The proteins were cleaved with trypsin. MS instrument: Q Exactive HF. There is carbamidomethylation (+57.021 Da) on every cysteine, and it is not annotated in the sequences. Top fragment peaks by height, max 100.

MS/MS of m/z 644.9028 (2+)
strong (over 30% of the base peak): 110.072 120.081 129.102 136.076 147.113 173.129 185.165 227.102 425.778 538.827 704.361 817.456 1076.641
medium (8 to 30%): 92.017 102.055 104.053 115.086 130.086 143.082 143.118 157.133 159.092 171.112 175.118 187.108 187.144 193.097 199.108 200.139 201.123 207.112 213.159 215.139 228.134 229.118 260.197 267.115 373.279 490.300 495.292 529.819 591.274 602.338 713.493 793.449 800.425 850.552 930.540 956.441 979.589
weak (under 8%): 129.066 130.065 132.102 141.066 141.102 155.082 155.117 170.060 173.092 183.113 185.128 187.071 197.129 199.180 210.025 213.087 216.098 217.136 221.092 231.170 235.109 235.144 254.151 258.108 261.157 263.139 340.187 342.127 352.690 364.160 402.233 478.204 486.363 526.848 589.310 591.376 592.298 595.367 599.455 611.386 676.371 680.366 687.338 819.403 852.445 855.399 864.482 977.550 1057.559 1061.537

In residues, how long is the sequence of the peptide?
A total of 11 residues.

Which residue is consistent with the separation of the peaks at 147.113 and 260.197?
With a residue mass of 113.084, leucine or isoleucine (L/I) matches the gap of 113.084.

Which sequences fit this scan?
VIPEHNLLLIK
P(correct): 99%
Competing matches: none in contention

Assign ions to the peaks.
147.113 is y1, 260.197 is y2, 373.279 is y3, 486.363 is y4, 599.455 is y5, 713.493 is y6, 850.552 is y7, 425.778 is y7++, 979.589 is y8, 490.300 is y8++, 1076.641 is y9, 538.827 is y9++, 595.367 is y10++, 213.159 is b2, 129.102 is y1-H2O, 130.086 is y1-NH3, 529.819 is y9-H2O++, 185.165 is a2, 340.187 is internal IPE, 364.160 is internal PEH, 478.204 is internal PEHN, 102.055 is Imm-E, 110.072 is Imm-H

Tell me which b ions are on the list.
b2.

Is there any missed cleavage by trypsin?
No missed cleavages.